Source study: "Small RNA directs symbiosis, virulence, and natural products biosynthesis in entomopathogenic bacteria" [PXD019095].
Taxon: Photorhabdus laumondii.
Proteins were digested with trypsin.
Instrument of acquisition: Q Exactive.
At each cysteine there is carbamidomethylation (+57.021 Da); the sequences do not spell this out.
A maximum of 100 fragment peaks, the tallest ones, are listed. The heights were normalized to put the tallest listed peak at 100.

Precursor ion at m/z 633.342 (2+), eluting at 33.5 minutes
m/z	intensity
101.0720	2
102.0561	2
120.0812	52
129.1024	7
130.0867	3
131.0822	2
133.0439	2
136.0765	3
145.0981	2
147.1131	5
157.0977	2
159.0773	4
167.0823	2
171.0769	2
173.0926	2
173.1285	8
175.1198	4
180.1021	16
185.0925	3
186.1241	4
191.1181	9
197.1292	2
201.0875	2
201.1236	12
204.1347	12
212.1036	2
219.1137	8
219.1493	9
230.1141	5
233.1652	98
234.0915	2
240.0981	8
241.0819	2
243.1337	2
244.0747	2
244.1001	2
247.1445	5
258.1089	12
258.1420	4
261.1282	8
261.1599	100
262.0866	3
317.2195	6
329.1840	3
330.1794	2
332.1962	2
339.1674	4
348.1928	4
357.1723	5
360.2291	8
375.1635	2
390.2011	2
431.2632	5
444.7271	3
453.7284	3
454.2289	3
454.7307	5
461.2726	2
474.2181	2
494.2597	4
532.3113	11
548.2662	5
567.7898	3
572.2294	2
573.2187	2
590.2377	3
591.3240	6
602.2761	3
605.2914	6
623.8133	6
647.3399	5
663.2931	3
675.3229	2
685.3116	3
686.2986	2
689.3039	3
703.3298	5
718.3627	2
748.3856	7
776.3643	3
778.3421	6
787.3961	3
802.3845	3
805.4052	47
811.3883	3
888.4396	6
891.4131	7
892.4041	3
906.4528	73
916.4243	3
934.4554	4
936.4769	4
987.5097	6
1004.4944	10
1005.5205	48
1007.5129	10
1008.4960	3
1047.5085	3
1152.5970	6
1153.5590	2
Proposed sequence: LFVTGTDTNIGK
ID confidence: 0.99
PTMs: none
Chemical formula: C56H92N14O19
Calculated monoisotopic mass: 1264.6663 Da
Backbone bonds with an ion: 11 of 11
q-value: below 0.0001
Source protein: ATP-dependent dethiobiotin synthetase BioD (bioD, A0A6L9JMN2)
Order not fixed by the main ion series: none
Ions assigned:
- imm. F, 120.0812
- y1-H2O+, 129.1024
- y1-NH3+, 130.0867
- internal TG-CO, 131.0822
- y1+, 147.1131
- internal TG, 159.0773
- internal VT-CO, 173.1285
- y2-H2O+, 186.1241
- internal VT, 201.1236
- y2+, 204.1347
- internal FV-CO, 219.1493
- a2+, 233.1652
- internal FV, 247.1445
- internal VTG, 258.1420
- b2+, 261.1599
- y3+, 317.2195
- internal TNI, 329.1840
- internal FVT-H2O, 330.1794
- internal FVT, 348.1928
- b3+, 360.2291
- y4+, 431.2632
- y9-H2O++, 444.7271
- y9++, 453.7284
- y9++ isotope, 454.2289
- b4+, 461.2726
- y10-H2O++, 494.2597
- y5+, 532.3113
- y11-H2O++, 567.7898
- y6+, 647.3399
- y7+, 748.3856
- y8-H2O+, 787.3961
- y8+, 805.4052
- y9-H2O+, 888.4396
- y9+, 906.4528
- y10-H2O+, 987.5097
- y10+, 1005.5205
- y11+, 1152.5970
Probably co-isolated: AFLESIGSDQAK (2+, m/z 633.32): b2+ 219.1137, b3+ 332.1962, b5+ 548.2662, y6+ 605.2914, y9+ 934.4554